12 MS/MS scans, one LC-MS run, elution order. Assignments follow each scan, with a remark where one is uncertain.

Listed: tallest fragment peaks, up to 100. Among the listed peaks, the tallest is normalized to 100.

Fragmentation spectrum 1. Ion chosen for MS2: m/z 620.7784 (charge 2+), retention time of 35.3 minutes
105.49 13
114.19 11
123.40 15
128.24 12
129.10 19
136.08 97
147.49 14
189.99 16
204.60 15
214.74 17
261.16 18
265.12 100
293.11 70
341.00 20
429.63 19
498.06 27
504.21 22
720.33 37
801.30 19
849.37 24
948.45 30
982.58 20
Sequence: YEVEN(deam)C(cam)LANK
Est. probability: 75%
Precursor neutral mass: 1239.542 Da
Peak assignments: y1-H2O 129.10 | imm Y 136.08 | y2 261.16 | a2 265.12 | b2 293.11 | y6 720.33 | y7 849.37 | y8 948.45

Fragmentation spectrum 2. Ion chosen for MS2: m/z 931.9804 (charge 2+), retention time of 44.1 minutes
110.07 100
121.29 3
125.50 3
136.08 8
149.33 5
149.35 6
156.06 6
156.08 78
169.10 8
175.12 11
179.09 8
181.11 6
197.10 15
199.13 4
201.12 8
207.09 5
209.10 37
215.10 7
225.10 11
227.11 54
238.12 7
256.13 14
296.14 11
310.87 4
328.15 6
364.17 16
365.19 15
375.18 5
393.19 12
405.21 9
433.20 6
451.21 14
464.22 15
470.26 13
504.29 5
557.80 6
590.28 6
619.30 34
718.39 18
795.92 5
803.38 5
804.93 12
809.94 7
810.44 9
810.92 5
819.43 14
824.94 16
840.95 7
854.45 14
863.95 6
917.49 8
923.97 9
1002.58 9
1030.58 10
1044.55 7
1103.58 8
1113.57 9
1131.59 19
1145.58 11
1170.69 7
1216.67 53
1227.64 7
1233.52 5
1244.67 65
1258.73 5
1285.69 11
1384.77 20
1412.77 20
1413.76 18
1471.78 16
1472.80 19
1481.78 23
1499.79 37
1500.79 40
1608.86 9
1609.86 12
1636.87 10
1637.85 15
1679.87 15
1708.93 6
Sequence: VDLSFRPTQSLPASHAH
Est. probability: 99%
Explained intensity: 70% | Cleavages seen: 9 of 16 | Precursor neutral mass: 1861.946 Da
Peak assignments: imm H 110.07 | y1 156.08 | int. PA 169.10 | int. SH-CO 197.10 | int. LS 201.12 | int. SH-H2O 207.09 | y2-H2O 209.10 | b2 215.10 | int. SH 225.10 | y2 227.11 | int. PAS-H2O 238.12 | int. PAS 256.13 | int. ASH 296.14 | y3 364.17 | int. PASH 393.19 | y4-H2O 433.20 | y4 451.21 | int. PASHA 464.22 | int. LSFR 504.29 | y6 619.30 | b6 718.39 | y15^2 824.94 | b16^2 854.45 | b9 1044.55 | b10-H2O 1113.57 | b10 1131.59 | y11 1145.58 | a11 1216.67 | b11-NH3 1227.64 | b11 1244.67 | a13 1384.77 | b13 1412.77 | b14-H2O 1481.78 | b14 1499.79 | b14 iso1 1500.79 | a15 1608.86 | a15 iso1 1609.86 | b15 1636.87

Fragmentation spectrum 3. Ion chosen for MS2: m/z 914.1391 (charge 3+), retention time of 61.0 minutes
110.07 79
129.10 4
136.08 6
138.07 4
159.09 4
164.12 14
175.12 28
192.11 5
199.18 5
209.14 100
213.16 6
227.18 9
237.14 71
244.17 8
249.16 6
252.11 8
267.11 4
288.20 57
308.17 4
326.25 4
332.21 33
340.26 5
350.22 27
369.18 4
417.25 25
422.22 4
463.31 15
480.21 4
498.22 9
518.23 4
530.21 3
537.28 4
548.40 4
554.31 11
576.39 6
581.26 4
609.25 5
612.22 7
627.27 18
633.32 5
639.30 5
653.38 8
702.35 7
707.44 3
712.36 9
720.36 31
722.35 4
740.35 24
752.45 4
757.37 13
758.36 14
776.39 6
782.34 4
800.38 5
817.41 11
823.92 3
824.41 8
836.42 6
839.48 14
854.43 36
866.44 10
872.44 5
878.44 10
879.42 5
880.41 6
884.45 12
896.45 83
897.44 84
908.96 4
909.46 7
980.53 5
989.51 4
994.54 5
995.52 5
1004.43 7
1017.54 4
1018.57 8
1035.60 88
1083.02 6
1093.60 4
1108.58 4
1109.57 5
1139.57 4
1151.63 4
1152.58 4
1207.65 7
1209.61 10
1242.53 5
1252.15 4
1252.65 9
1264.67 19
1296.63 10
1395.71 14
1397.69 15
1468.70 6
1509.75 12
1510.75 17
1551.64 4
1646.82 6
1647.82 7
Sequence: HVIILMTDGLHN(deam)MGGDPVSVVHEIR
Est. probability: 75%
Other candidates: HVIILMTDGLHNMGGDPVSVVHEIR as its M+1 isotope (prob. 20%)
A deamidated peptide is hard to tell from a heavier isotope of the unmodified one.
Precursor neutral mass: 2739.395 Da
Peak assignments under the best match: imm H 110.07 | y1 175.12 | int. II-CO 199.18 | a2 209.14 | int. VI 213.16 | int. II 227.18 | b2 237.14 | int. HE 267.11 | y2 288.20 | int. GLH 308.17 | int. VII 326.25 | b3-H2O 332.21 | int. IIL 340.26 | b3 350.22 | int. GDPV 369.18 | y3 417.25 | b4 463.31 | y4-NH3 537.28 | a5 548.40 | y4 554.31 | b5 576.39 | y5 653.38 | b6 707.44 | y6 752.45 | y15^2 824.41 | y7 839.48 | y16-NH3^2 872.44 | y17^2 909.46 | b9 980.53 | y9-NH3 1018.57 | y9 1035.60 | y20^2 1083.02 | b10 1093.60 | y21^2 1139.57 | y11 1207.65 | y23^2 1252.65 | y12 1264.67 | y13 1395.71 | y14 1510.75 | y15 1647.82

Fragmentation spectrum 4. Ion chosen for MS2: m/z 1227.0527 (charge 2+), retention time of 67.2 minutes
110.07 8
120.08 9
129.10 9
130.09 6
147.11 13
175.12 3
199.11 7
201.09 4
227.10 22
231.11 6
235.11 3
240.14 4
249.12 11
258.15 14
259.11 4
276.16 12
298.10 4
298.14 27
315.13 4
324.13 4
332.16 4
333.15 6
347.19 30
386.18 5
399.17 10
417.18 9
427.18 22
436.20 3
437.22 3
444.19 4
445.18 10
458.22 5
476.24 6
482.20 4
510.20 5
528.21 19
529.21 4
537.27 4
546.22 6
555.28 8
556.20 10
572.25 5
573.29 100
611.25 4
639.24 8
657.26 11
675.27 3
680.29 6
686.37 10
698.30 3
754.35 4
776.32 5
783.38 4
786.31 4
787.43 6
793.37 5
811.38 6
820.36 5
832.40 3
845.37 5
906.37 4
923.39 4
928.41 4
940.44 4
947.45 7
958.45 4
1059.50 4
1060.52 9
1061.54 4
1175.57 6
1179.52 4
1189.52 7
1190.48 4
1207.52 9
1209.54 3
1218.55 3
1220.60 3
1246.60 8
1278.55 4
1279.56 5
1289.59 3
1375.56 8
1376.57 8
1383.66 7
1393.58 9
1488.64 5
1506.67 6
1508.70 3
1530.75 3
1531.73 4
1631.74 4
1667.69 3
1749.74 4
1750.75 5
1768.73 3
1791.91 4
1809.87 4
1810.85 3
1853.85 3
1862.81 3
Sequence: EFN(-nh3)AETFTFHADLC(cam)TLPEAEK
Est. probability: 60%
Precursor neutral mass: 2452.091 Da
Peak assignments: imm H 110.07 | imm F 120.08 | y1-H2O 129.10 | y1-NH3 130.09 | y1 147.11 | int. PE-CO 199.11 | int. AE 201.09 | int. PE 227.10 | a2 249.12 | y2-H2O 258.15 | b2-H2O 259.11 | y2 276.16 | int. N(-nh3)AE 298.10 | int. PEA 298.14 | int. HAD 324.13 | y3 347.19 | int. TFH 386.18 | a4 417.18 | int. PEAE 427.18 | int. HADL 437.22 | b4 445.18 | y4-H2O 458.22 | y4 476.24 | y5-H2O 555.28 | b5-H2O 556.20 | y5 573.29 | b6-H2O 657.26 | b6 675.27 | y6 686.37 | y7 787.43 | b8-NH3 906.37 | b8 923.39 | y16^2 940.44 | y8 947.45 | y9 1060.52 | y10 1175.57 | a10 1179.52 | b10-NH3 1190.48 | b10 1207.52 | precursor-NH3^2 1218.55 | y11 1246.60 | b11 1278.55 | b11 iso1 1279.56 | b12-H2O 1375.56 | b12-H2O iso1 1376.57 | y12 1383.66 | b12 1393.58 | b13-H2O 1488.64 | b13 1506.67 | y13 1530.75 | y14 1631.74 | b15-H2O 1749.74 | b15-H2O iso1 1750.75 | b16-H2O 1862.81

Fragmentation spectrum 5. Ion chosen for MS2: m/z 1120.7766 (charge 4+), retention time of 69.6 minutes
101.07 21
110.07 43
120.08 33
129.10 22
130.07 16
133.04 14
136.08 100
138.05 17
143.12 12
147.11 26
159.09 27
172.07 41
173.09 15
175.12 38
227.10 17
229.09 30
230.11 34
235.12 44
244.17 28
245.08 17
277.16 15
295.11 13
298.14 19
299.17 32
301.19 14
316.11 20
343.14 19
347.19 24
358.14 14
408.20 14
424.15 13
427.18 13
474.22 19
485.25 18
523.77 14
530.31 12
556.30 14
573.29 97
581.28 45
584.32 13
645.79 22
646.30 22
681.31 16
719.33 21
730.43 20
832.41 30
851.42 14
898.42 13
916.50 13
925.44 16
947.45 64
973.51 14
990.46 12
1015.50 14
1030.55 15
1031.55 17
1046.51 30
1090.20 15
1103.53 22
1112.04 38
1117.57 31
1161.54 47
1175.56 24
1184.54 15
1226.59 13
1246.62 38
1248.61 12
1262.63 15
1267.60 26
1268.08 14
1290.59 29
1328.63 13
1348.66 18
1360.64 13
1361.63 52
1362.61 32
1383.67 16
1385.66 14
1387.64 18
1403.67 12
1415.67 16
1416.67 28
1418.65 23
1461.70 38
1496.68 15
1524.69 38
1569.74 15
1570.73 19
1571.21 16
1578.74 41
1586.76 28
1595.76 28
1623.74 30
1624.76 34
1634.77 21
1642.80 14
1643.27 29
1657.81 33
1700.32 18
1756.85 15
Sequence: NGGETSEMYLIQPHSSLTPYRVYC(cam)DMTTESGGWTVIQNR as its M+2 isotope
Est. probability: 85%
Explained intensity: 21% | Cleavages seen: 11 of 38 | Precursor neutral mass: 4479.077 Da (M+2 peak)
Peak assignments: imm Q 101.07 | imm H 110.07 | imm C(cam) 133.04 | imm Y 136.08 | imm W 159.09 | b2 172.07 | y1 175.12 | b3 229.09 | b4 358.14 | y4 530.31 | y6 730.43 | y7 916.50 | y8 973.51 | y9 1030.55 | y9 iso1 1031.55 | y10 1117.57 | y11 1246.62 | y27-NH3^2 1569.74

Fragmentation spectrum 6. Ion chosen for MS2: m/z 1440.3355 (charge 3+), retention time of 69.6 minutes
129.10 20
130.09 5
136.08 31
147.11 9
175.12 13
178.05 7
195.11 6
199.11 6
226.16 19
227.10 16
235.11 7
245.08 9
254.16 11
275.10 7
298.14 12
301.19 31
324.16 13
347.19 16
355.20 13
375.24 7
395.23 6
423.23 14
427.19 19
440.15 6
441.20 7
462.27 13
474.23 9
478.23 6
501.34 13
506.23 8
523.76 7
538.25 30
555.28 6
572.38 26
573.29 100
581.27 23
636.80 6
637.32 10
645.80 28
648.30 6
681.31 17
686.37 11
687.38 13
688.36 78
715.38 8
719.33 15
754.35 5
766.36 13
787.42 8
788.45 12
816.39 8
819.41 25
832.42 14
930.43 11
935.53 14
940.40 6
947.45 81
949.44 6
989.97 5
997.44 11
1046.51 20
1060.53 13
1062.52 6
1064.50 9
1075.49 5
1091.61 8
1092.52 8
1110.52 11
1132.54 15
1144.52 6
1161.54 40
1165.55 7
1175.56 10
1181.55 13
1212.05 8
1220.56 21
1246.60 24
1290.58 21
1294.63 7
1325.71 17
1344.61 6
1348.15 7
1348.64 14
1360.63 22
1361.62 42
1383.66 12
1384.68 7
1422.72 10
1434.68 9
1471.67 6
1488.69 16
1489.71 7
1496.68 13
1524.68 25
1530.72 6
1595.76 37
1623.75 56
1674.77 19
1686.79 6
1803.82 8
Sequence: RPC(cam)FSALDVDEAYVPKEFN(deam)AETFTFHADLC(cam)TLPEAEK
Est. probability: 90%
Explained intensity: 59% | Cleavages seen: 23 of 36 | Precursor neutral mass: 4317.985 Da
Peak assignments: y1-H2O 129.10 | y1-NH3 130.09 | imm Y 136.08 | y1 147.11 | int. PE-CO 199.11 | int. PK 226.16 | int. PE 227.10 | int. FS 235.11 | int. DE 245.08 | b2 254.16 | int. PEA 298.14 | y3 347.19 | int. PKE 355.20 | int. PEAE 427.19 | b8^2 474.23 | b9^2 523.76 | y5-H2O 555.28 | y5 573.29 | b10^2 581.27 | b11-H2O^2 636.80 | b11^2 645.80 | b12^2 681.31 | y6 686.37 | b6 719.33 | y7 787.42 | y14^2 816.39 | b7 832.42 | b8-NH3 930.43 | b8 947.45 | b9 1046.51 | y9 1060.53 | b10-NH3 1144.52 | b10 1161.54 | y10 1175.56 | b21-NH3^2 1212.05 | b21^2 1220.56 | y11 1246.60 | b11 1290.58 | y23^2 1348.64 | b12 1361.62 | y12 1383.66 | precursor-NH3^3 1434.68 | a13 1496.68 | b13 1524.68 | y13 1530.72 | a14 1595.76 | b14 1623.75 | b29^2 1686.79

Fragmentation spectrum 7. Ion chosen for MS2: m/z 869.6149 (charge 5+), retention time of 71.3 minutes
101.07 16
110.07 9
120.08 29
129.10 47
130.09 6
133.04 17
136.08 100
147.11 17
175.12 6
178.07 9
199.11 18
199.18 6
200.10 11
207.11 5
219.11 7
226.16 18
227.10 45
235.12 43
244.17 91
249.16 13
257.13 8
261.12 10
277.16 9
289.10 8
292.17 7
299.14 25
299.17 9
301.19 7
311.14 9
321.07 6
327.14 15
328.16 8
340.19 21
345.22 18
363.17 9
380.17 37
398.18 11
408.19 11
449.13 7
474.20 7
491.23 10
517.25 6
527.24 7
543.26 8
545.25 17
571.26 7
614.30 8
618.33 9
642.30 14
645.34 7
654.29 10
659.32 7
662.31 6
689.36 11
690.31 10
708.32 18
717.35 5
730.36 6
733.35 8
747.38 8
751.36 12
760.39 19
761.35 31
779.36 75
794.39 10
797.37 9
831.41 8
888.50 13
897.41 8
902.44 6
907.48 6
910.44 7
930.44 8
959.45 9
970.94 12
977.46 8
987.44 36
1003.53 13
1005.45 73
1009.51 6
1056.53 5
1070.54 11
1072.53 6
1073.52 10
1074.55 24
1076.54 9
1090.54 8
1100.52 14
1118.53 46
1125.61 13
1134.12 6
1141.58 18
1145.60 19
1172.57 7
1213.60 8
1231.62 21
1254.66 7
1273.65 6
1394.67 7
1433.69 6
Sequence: HPYFYAPELLYYAQQYKQVFAEC(cam)C(cam)QAADKAAC(cam)LTPK as its M+1 isotope
Est. probability: 95%
Explained intensity: 82% | Cleavages seen: 23 of 35 | Precursor neutral mass: 4343.038 Da (M+1 peak)
Peak assignments: imm Q 101.07 | imm H 110.07 | imm F 120.08 | y1-H2O 129.10 | y1-NH3 130.09 | imm C(cam) 133.04 | imm Y 136.08 | y1 147.11 | int. TP 199.11 | int. AQ 200.10 | int. FA 219.11 | y2-H2O 226.16 | int. PE 227.10 | b2 235.12 | y2 244.17 | int. LY-CO 249.16 | int. QQ 257.13 | int. PY 261.12 | int. LY 277.16 | int. C(cam)Q 289.10 | int. YK 292.17 | int. YY-CO 299.14 | int. YF 311.14 | int. C(cam)C(cam) 321.07 | int. YY 327.14 | int. AQQ 328.16 | int. PEL 340.19 | y3 345.22 | int. YAQ 363.17 | b3-H2O 380.17 | b3 398.18 | int. PYF 408.19 | int. C(cam)C(cam)Q 449.13 | int. YFY 474.20 | int. YAQQ 491.23 | b4-H2O 527.24 | b4 545.25 | int. PYFY 571.26 | y5 618.33 | int. PYFYA 642.30 | y6 689.36 | b5-H2O 690.31 | b5 708.32 | y13^2 717.35 | a6 751.36 | b6-H2O 761.35 | b6 779.36 | y14^2 797.37 | y8 888.50 | y16^2 897.41 | y17^2 970.94 | a8 977.46 | b8-H2O 987.44 | y9 1003.53 | b8 1005.45 | y10 1074.55 | a9 1090.54 | b9-H2O 1100.52 | b9 1118.53 | y11 1145.60 | b10-H2O 1213.60 | b10 1231.62 | y12 1273.65 | b11 1394.67 | y13 1433.69

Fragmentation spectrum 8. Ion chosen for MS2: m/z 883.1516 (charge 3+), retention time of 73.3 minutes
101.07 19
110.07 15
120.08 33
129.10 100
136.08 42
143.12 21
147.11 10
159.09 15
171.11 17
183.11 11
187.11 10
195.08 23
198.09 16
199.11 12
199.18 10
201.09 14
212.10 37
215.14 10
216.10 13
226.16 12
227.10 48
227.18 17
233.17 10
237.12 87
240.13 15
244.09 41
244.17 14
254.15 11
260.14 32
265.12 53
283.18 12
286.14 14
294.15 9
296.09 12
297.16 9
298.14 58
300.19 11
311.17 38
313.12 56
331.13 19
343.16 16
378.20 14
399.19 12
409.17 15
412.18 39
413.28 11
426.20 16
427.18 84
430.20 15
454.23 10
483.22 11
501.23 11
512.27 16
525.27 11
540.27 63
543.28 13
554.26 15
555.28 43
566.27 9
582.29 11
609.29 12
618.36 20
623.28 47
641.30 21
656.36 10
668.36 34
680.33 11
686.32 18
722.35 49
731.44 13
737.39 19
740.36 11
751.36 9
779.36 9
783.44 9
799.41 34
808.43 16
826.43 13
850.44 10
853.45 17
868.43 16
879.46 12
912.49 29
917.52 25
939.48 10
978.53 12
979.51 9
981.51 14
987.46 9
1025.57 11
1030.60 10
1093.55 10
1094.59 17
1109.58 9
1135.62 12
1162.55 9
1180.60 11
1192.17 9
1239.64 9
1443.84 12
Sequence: TYIFIDEAHITQALIWLSQKQK as its M+1 isotope
Est. probability: 90%
Explained intensity: 23% | Cleavages seen: 9 of 21 | Precursor neutral mass: 2646.433 Da (M+1 peak)
Peak assignments: imm Q 101.07 | imm H 110.07 | imm F 120.08 | y1-H2O 129.10 | imm Y 136.08 | y1 147.11 | imm W 159.09 | a2 237.12 | b2 265.12 | b3 378.20 | b4 525.27 | y5 618.36 | y6 731.44 | y7 917.52 | y8 1030.60 | y12 1443.84

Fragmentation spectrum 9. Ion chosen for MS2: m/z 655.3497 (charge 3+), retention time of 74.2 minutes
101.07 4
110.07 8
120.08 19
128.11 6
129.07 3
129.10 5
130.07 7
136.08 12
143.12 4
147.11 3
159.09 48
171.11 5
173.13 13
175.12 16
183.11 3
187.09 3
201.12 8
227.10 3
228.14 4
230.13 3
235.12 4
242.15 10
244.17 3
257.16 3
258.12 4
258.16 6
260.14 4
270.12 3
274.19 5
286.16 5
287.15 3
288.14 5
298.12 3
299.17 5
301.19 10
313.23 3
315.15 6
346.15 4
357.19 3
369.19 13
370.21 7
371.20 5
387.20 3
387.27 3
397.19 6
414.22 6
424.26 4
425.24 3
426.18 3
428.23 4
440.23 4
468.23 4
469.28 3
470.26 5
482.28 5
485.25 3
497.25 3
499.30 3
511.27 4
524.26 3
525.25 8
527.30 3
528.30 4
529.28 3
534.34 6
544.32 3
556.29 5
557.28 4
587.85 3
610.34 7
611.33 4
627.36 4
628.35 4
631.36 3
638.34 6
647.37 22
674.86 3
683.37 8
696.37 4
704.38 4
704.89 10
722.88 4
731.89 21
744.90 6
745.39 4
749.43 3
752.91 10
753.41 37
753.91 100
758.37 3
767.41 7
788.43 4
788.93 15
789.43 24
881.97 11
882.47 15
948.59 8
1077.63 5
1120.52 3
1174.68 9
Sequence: VTWAPPPSIELTNFLVR and an aluminium ion in place of three protons (+23.958 Da), position not fixed by the fragments
Est. probability: 90%
Precursor neutral mass: 1963.027 Da
Peak assignments: imm F 120.08 | imm W 159.09 | a2 173.13 | y1 175.12 | b2-H2O 183.11 | b2 201.12 | int. WA-CO 230.13 | y2-NH3 257.16 | int. WA 258.12 | int. TW-CO 260.14 | int. TW-H2O 270.12 | y2 274.19 | int. TW 288.14 | b3-H2O 369.19 | b3 387.20 | y3 387.27 | b4-H2O 440.23 | y4 534.34 | y9-NH3^2 556.29 | y5-NH3 631.36 | y12-H2O^2 696.37 | y13-H2O^2 744.90 | y13-NH3^2 745.39 | y6 749.43 | y13^2 753.91 | y14^2 789.43 | y15^2 882.47

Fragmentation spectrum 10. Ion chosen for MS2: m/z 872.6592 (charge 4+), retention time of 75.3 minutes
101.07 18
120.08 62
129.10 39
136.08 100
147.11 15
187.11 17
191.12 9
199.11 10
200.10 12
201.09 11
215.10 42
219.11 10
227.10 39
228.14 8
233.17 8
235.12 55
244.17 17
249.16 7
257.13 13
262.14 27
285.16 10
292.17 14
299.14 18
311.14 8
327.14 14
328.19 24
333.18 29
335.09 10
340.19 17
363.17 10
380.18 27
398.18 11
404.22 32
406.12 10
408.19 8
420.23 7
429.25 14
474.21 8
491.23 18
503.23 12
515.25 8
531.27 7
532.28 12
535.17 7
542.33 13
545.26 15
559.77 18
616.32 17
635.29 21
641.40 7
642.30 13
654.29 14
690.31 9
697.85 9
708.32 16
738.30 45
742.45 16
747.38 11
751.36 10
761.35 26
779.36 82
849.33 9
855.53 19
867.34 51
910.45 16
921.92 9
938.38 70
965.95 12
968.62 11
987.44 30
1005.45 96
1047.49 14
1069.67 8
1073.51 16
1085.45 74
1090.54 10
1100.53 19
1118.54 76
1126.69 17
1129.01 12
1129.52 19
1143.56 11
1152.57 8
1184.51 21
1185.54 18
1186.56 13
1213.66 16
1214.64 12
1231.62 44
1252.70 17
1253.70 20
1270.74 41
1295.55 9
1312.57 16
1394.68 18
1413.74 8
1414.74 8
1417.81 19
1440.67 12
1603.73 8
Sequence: HPYFYAPELLYYAQQYKQVFAECCQAADK
Est. probability: 99%
Explained intensity: 77% | Cleavages seen: 23 of 28 | Precursor neutral mass: 3486.608 Da
Peak assignments: imm Q 101.07 | imm F 120.08 | y1-H2O 129.10 | imm Y 136.08 | y1 147.11 | int. FA-CO 191.12 | int. PE-CO 199.11 | int. AQ 200.10 | int. AE 201.09 | int. FA 219.11 | int. PE 227.10 | int. QV 228.14 | b2 235.12 | int. QQ 257.13 | y2 262.14 | int. YK 292.17 | int. YY-CO 299.14 | int. YF 311.14 | int. YY 327.14 | y3 333.18 | int. CCQ 335.09 | int. PEL 340.19 | int. YAQ 363.17 | b3-H2O 380.18 | y4 404.22 | int. CCQA 406.12 | int. PYF 408.19 | int. QYK 420.23 | int. YFY 474.21 | int. YAQQ 491.23 | b8^2 503.23 | y5-NH3 515.25 | y5 532.28 | b4 545.26 | b9^2 559.77 | b10^2 616.32 | y6 635.29 | int. PYFYA 642.30 | b5-H2O 690.31 | b11^2 697.85 | b5 708.32 | y7 738.30 | a6 751.36 | b6-H2O 761.35 | b6 779.36 | y8-H2O 849.33 | y8 867.34 | y16-NH3^2 921.92 | y9 938.38 | y17^2 965.95 | b8-H2O 987.44 | b8 1005.45 | y18^2 1047.49 | y10 1085.45 | a9 1090.54 | b9-H2O 1100.53 | b9 1118.54 | y19^2 1129.01 | y19^2 iso1 1129.52 | b18-H2O^2 1143.56 | b18^2 1152.57 | y11 1184.51 | b10 1231.62 | y12-NH3 1295.55 | y12 1312.57 | b11 1394.68 | y13 1440.67 | y14 1603.73

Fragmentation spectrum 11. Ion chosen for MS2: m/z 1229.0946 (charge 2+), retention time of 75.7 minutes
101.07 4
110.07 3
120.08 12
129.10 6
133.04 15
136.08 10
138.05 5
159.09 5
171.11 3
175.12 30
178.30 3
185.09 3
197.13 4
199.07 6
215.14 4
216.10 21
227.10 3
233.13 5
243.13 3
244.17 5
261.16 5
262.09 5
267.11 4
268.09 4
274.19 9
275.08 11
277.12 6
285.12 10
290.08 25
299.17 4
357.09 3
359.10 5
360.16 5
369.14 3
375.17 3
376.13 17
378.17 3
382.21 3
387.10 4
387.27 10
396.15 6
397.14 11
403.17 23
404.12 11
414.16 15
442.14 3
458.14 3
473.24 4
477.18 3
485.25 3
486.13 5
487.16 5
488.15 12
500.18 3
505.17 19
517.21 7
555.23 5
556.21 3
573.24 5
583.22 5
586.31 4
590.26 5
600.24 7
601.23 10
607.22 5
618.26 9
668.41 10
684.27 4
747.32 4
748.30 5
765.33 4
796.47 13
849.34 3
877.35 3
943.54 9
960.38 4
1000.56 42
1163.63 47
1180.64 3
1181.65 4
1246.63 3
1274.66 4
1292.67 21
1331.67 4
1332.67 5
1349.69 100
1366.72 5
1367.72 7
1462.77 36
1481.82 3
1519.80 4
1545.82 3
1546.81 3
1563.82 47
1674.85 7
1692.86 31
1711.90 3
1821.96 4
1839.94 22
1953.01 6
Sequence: no peptide assigned
Precursor neutral mass: 2456.175 Da

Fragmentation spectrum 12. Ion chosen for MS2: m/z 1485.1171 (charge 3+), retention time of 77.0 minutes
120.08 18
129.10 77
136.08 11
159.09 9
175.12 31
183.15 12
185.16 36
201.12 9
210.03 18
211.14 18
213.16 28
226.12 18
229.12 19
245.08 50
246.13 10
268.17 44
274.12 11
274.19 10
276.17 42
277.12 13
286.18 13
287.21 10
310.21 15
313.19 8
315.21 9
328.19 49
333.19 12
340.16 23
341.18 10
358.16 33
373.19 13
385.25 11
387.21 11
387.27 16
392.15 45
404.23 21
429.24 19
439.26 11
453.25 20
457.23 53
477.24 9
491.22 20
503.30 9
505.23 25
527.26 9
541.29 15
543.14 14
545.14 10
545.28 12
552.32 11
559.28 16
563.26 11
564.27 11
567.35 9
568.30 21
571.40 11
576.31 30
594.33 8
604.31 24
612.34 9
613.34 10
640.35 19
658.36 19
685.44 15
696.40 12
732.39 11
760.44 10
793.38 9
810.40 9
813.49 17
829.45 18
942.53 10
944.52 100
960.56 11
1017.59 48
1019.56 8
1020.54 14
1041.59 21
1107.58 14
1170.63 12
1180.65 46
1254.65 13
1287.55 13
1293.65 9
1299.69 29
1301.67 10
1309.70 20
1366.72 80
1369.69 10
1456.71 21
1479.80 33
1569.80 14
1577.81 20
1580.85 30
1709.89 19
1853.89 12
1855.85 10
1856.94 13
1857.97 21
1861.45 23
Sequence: VLDEFKPLVEEPQN(deam)LVKTNC(cam)ELFETLGEYGFQNALLVR
Est. probability: 55%
Other candidates: VLDEFKPLVEEPQNLVKTN(deam)C(cam)ELFETLGEYGFQNALLVR (prob. 20%); VLDEFKPLVEEPQ(deam)NLVKTNC(cam)ELFETLGEYGFQNALLVR (prob. 15%)
Precursor neutral mass: 4452.329 Da
Peak assignments under the best match: imm F 120.08 | imm Y 136.08 | y1 175.12 | a2 185.16 | b2 213.16 | y2 274.19 | int. PLV 310.21 | b3 328.19 | int. LDE 358.16 | y3 387.27 | int. DEF 392.15 | a4 429.24 | int. PLVE 439.26 | b4 457.23 | int. LDEF 505.23 | int. PLVEE 568.30 | y5 571.40 | y6 685.44 | b6 732.39 | y7 813.49 | b7 829.45 | b8 942.53 | y8 960.56 | y9 1017.59 | b9 1041.59 | b10 1170.63 | y10 1180.65 | b11 1299.69 | y22^2 1301.67 | y11 1309.70 | y12 1366.72 | y25-NH3^2 1456.71 | y13 1479.80 | y27^2 1577.81 | y14 1580.85 | y15 1709.89 | y16 1856.94 | y32^2 1861.45

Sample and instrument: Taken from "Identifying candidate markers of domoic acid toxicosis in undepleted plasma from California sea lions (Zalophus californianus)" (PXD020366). Sample source (organism): Zalophus californianus. Experimental condition: material: plasma, undepleted. Digestion protease: trypsin. Tandem mass spectra were obtained on Orbitrap Fusion Lumos.